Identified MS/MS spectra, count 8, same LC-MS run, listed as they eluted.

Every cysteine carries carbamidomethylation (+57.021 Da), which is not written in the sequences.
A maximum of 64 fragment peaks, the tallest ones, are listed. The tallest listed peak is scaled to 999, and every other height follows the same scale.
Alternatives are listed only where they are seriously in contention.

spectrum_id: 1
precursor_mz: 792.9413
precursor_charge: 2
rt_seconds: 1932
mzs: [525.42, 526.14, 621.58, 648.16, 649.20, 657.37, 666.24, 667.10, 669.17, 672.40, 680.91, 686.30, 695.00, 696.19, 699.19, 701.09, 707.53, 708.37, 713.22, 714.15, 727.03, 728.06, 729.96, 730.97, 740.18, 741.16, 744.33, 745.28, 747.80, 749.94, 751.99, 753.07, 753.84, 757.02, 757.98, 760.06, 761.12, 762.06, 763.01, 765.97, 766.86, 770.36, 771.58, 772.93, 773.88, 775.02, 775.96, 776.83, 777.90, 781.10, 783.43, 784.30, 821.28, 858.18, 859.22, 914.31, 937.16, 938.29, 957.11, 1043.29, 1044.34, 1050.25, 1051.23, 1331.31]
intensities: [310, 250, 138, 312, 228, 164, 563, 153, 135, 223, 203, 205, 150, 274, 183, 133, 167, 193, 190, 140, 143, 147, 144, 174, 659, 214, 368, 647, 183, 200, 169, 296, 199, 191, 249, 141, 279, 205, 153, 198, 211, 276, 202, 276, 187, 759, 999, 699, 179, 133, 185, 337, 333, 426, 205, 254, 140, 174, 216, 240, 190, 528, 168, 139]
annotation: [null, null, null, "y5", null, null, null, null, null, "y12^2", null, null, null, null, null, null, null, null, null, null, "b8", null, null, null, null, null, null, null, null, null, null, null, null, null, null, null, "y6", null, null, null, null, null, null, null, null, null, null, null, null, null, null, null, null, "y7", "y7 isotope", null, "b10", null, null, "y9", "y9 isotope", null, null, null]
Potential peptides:
  AVAANDGKPLPLYQK (90%)
PTMs: none
Precursor error: +0.6 ppm
Bonds covered: 5 of 14
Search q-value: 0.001

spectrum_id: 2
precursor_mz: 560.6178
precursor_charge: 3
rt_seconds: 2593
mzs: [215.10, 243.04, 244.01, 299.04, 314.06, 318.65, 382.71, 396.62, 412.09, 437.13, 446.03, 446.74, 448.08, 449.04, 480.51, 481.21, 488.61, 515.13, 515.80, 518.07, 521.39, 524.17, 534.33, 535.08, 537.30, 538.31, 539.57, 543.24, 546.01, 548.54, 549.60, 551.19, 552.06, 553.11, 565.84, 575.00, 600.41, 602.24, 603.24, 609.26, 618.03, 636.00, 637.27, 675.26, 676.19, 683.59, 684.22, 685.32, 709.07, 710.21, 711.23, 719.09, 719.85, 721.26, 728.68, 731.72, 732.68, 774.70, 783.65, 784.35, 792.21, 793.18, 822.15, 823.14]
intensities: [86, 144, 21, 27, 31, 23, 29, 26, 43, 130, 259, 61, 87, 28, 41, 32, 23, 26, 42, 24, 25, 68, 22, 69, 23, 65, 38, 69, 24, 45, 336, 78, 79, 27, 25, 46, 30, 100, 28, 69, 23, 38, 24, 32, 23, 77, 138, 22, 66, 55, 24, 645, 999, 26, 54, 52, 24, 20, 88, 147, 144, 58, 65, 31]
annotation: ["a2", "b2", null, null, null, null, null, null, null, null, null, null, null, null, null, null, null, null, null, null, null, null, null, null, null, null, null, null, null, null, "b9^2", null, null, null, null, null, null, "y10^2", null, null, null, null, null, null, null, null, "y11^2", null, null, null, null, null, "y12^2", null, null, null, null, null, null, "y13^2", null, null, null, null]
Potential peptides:
  IEAYQDTLYAHSLR (90%)
PTMs: none
Precursor error: +0.1 ppm
Bonds covered: 5 of 13
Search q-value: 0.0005

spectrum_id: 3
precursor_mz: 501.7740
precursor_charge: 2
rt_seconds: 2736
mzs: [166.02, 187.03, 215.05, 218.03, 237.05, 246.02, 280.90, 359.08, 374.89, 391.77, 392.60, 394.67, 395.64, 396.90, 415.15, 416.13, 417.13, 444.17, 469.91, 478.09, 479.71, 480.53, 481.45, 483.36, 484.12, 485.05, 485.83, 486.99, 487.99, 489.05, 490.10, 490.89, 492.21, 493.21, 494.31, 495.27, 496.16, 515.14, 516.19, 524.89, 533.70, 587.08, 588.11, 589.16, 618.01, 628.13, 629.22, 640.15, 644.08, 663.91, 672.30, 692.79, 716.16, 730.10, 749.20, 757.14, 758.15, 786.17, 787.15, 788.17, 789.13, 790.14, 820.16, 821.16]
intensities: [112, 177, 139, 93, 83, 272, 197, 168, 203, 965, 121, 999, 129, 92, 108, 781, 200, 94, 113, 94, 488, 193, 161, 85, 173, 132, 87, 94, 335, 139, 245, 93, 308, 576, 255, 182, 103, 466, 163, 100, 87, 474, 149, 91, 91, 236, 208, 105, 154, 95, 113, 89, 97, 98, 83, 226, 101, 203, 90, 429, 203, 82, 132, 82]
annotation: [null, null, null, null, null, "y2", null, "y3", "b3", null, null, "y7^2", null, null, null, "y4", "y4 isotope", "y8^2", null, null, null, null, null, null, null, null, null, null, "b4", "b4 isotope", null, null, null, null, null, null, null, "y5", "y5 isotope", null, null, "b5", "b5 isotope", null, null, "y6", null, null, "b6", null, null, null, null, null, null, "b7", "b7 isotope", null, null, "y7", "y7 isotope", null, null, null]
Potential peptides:
  DVCIVGIAR (99%)
PTMs: only the fixed ones
Precursor error: +0.6 ppm
Bonds covered: 7 of 8
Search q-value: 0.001

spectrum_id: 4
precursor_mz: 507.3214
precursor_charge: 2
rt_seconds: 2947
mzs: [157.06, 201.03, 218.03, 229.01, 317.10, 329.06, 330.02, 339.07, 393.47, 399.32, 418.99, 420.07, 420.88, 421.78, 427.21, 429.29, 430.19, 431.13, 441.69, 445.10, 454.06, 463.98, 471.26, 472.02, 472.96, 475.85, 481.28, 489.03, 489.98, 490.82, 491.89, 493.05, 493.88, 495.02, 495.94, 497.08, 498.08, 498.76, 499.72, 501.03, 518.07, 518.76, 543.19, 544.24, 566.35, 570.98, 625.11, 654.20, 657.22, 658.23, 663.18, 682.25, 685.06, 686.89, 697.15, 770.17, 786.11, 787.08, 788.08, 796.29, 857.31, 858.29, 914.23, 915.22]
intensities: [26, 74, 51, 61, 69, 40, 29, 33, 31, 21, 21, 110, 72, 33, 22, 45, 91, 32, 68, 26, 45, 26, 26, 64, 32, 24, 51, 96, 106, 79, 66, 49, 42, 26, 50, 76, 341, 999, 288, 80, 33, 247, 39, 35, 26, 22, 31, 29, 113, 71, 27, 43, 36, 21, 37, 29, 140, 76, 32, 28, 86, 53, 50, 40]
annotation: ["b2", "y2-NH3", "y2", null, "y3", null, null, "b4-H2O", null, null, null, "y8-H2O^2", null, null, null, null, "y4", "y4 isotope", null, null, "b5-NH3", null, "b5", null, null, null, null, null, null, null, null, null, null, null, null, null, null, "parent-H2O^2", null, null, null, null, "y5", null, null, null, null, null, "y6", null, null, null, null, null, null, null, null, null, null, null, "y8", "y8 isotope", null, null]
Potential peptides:
  VGSLNLLVAK (99%)
PTMs: none
Precursor error: +0.2 ppm
Bonds covered: 6 of 9
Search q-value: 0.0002

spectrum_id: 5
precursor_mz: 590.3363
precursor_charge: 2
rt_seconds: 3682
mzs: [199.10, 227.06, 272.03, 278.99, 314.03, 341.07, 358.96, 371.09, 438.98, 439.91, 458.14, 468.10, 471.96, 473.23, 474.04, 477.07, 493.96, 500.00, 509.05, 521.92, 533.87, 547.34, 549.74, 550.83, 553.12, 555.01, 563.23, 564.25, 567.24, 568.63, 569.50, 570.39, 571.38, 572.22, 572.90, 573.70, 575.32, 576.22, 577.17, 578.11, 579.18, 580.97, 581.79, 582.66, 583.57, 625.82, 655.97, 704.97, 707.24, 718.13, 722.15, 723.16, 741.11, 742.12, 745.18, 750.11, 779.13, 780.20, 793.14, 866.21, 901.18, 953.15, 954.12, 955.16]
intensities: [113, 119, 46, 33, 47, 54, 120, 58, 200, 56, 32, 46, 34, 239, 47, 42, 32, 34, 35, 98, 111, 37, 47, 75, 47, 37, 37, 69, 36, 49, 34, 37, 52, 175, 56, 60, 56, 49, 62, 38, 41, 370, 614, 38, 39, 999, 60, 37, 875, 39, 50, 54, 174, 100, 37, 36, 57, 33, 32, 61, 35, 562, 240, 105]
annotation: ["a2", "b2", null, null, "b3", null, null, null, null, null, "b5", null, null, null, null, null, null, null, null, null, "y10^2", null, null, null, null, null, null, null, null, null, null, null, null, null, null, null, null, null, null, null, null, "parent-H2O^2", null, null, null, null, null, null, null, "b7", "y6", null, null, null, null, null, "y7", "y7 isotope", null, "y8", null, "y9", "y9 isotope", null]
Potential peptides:
  LLSSGFLDSIK (98%)
PTMs: none
Precursor error: +2.8 ppm
Bonds covered: 6 of 10
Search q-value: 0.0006

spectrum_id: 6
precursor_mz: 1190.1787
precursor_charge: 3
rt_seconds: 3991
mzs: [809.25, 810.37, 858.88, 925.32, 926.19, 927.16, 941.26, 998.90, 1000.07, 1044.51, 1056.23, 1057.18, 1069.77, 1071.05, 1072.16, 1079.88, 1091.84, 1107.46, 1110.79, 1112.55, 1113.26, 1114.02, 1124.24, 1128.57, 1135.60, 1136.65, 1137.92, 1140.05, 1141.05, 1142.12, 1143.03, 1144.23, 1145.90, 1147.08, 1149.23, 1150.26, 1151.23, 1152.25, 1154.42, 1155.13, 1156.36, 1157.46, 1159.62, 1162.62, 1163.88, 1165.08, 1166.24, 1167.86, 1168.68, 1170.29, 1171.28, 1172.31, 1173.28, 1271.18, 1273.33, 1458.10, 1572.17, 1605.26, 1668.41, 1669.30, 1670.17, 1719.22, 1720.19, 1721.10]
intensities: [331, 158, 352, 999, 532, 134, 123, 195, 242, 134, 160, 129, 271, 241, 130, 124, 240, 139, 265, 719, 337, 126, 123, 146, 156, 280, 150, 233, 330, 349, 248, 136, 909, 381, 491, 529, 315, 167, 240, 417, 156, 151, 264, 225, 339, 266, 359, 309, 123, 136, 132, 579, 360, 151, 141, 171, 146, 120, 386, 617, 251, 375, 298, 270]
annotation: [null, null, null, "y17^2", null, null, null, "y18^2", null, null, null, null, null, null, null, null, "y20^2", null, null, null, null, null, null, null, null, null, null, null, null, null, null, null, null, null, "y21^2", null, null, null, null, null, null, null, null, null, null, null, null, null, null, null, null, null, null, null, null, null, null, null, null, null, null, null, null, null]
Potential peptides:
  LGLSIEEEEAAEDADM[Oxidation]PALEEAGAEESKM[Oxidation]EEVD (90%)
PTMs: oxidation on M16 and oxidation on M29
Precursor error: +0.4 ppm
Bonds covered: 4 of 32
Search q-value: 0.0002

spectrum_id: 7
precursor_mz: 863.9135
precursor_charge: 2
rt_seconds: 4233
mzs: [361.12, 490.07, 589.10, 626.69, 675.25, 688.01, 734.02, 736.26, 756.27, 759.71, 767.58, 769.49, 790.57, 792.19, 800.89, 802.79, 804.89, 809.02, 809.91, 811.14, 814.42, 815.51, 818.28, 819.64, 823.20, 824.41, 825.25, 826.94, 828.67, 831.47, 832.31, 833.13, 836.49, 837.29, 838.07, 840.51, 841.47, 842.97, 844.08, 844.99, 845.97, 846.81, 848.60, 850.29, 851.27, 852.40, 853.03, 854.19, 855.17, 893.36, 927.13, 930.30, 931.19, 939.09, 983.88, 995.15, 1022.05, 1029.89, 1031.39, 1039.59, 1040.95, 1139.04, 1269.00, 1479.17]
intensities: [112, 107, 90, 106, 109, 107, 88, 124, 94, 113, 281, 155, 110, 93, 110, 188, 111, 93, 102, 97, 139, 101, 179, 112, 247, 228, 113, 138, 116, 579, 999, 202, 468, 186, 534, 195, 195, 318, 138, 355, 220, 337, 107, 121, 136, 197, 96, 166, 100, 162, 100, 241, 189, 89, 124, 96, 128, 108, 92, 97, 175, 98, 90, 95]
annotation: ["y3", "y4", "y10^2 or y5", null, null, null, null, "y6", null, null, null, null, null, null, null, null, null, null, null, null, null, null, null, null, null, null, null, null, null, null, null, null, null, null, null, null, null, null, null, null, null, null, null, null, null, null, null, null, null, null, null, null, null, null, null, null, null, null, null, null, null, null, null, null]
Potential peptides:
  [Gln->pyro-Glu]-QFYEM[Oxidation]VGHFVEITK (90%)
PTMs: cyclisation to pyroglutamate on the N-terminus and oxidation on M5
Precursor error: +3.0 ppm
Bonds covered: 3 of 13
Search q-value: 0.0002

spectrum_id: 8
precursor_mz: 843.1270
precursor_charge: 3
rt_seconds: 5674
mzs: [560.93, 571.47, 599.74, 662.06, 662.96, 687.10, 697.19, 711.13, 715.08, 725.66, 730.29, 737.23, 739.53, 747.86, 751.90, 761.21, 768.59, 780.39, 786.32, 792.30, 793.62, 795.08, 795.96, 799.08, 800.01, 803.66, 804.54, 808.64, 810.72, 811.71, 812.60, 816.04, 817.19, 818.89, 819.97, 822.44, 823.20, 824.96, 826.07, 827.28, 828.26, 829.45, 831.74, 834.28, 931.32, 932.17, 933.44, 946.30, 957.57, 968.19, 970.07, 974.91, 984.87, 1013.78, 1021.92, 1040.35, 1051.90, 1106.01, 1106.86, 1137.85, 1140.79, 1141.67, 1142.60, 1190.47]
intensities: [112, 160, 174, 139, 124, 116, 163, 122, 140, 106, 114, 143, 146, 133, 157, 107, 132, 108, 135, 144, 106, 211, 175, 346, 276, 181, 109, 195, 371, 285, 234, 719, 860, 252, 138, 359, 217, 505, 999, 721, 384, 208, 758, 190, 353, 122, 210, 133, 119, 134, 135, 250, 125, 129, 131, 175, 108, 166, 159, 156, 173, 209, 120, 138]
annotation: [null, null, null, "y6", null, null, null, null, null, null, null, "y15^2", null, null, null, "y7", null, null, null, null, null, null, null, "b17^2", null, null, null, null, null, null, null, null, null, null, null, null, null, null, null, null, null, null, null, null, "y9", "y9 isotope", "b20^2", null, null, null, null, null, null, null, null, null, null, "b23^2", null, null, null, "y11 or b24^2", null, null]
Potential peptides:
  ASIGPETTALIM[Oxidation]GAGPIGLVTMLAAR (90%)
PTMs: oxidation on M12
Precursor error: +1.7 ppm
Bonds covered: 5 of 25
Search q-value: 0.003

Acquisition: The peptides come from proteins digested with trypsin. Fragmentation technique: CID. Fragment m/z values are accurate only to about 0.5.